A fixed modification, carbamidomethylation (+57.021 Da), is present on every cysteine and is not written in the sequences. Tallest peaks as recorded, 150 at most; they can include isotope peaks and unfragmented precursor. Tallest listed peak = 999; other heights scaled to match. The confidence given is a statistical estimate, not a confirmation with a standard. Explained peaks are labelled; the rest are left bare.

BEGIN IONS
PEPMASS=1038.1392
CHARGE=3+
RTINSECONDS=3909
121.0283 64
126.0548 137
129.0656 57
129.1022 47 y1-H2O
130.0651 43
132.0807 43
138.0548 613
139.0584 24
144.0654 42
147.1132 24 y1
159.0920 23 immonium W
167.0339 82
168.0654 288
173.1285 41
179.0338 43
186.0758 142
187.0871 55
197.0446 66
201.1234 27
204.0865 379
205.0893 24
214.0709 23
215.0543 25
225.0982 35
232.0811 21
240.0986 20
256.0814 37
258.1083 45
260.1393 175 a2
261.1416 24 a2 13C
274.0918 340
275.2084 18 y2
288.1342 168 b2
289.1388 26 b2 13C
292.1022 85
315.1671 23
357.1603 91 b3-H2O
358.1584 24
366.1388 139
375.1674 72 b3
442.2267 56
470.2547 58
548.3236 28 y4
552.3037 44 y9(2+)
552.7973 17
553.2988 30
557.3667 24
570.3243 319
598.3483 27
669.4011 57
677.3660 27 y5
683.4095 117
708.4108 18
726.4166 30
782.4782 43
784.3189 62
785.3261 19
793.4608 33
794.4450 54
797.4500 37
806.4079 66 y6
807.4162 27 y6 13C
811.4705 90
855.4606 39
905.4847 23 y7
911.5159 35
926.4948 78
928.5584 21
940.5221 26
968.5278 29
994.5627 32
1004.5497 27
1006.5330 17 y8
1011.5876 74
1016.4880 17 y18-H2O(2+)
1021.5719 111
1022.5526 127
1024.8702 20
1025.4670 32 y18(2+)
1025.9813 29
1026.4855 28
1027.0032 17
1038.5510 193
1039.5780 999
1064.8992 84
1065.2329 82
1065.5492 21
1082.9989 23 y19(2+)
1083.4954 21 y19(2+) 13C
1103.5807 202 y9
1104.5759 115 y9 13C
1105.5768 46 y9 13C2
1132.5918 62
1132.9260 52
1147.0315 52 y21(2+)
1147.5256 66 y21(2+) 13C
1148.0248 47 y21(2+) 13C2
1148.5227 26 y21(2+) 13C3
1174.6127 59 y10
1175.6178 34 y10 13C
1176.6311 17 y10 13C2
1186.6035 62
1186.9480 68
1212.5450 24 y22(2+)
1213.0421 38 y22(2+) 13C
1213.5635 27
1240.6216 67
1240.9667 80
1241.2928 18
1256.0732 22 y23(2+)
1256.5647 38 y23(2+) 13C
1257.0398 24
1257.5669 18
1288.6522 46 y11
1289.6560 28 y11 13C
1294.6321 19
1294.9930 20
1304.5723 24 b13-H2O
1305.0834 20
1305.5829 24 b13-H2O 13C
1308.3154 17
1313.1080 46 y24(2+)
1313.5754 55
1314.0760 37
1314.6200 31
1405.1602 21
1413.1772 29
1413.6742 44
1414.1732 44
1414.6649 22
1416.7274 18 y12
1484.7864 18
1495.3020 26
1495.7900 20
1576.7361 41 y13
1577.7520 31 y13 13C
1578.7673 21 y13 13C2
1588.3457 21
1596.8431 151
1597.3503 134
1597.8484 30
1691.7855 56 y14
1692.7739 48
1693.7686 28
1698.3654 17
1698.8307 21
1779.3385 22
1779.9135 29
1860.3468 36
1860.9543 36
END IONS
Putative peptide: TWSINSMGADGTTVDCQNAPTVEECLKK - 99%
Mods: only the fixed ones
Elemental formula: C128H206N36O48S3
Monoisotopic mass: 3111.3947 Da
Intensity explained: 22%
Precursor neutral mass: 3111.396 Da
Order not fixed by the main ion series: T1-W2, G8-A9, G11-V14, C25-L26

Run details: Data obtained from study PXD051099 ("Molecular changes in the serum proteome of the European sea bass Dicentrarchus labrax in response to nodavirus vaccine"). The origin of the sample is Dicentrarchus labrax. Recorded for this sample: material: blood serum. enzyme=trypsin. MS instrument: Orbitrap Exploris 480.